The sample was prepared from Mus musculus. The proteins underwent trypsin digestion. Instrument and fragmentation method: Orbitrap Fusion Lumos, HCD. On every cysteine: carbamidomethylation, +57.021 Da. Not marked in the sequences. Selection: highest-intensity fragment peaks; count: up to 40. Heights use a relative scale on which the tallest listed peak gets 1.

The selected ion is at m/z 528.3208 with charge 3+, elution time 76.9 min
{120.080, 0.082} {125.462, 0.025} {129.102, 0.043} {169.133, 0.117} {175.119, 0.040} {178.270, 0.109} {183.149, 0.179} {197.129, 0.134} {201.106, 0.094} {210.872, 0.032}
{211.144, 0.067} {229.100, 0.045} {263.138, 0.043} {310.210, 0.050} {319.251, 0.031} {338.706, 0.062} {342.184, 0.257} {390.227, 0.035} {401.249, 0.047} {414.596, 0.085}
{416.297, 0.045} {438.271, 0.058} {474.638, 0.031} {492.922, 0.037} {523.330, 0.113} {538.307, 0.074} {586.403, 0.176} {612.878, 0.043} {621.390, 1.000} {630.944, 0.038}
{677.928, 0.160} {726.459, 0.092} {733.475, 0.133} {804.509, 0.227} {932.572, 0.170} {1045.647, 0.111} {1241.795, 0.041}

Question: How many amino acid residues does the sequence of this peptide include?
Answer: The peptide has 14 residues.

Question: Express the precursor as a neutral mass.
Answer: First m/z − 1.00728, then × 3: 1581.941 Da.

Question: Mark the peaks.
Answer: 175.119 y1+ +R, 416.297 y3+ +LK, 586.403 y5+ +GI, 733.475 y6+ +F, 804.509 y7+ +A, 932.572 y8+ +Q, 1045.647 y9+ +I, 523.330 y9++, 621.390 y11++ +PV, 414.596 y11+++, 677.928 y12++ +I, 726.459 y13++ +P, 229.100 b2+ +MP, 342.184 b3+ +I, 538.307 b5+ +PV, 612.878 y11-NH3++, 201.106 a2+, 169.133 internal-PV-CO, 183.149 internal-PI-CO, 197.129 internal-PV, 211.144 internal-PI, 310.210 internal-IPV, 438.271 internal-PVIQ, 120.080 immonium F

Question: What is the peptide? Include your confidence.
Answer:
1. MPIPVIQAFGILKR (0.99)